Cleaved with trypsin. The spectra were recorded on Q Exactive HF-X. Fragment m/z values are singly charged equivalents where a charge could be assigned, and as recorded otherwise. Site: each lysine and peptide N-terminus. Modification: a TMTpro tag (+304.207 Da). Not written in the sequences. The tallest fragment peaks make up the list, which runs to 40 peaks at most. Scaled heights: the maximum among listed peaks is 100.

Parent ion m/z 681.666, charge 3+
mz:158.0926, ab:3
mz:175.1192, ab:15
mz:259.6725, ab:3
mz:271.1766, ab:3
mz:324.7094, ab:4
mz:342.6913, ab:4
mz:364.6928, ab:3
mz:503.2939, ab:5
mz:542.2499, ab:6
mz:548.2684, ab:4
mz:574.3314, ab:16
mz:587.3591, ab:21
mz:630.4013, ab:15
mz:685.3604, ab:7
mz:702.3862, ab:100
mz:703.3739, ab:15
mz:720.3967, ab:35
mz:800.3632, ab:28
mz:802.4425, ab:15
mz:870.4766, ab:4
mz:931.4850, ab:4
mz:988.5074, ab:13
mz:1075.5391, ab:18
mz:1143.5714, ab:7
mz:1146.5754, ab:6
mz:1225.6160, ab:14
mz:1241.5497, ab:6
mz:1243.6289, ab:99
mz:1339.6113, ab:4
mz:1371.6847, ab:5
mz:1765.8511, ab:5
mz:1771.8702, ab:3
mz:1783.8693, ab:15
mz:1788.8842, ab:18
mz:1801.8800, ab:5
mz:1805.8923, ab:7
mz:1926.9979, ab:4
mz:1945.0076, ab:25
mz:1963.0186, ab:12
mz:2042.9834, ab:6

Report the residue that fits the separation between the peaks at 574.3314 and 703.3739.
Gap 129.0425: glutamate (E), residue mass 129.0426.

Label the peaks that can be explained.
{"y1 +R": 175.12, "y4 +SQL": 503.29, "y5 +A": 574.33, "y6 +E": 703.37, "y7 +V": 802.44, "y8 +E": 931.49, "y9 +G": 988.51, "y10 +S": 1075.54, "y11 +A": 1146.58, "y12 +P": 1243.63, "b2^2+ +RG": 259.67, "b4 +S[+79.9663]D": 800.36, "b9": 1241.55, "y1-NH3": 158.09, "y2-NH3": 271.18, "y6-H2O": 685.36, "y12-H2O": 1225.62, "b3-H3PO4": 587.36, "b4-H3PO4": 702.39, "b6-H3PO4": 870.48, "b9-H3PO4": 1143.57, "b11-H3PO4": 1371.68, "prec": 2042.98}

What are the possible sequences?
  RGS[+79.9663]DPASGEVEASQLR (99%)

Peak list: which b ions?
b2, b4 and b9.

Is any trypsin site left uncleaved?
Count: 1. Location: after R1.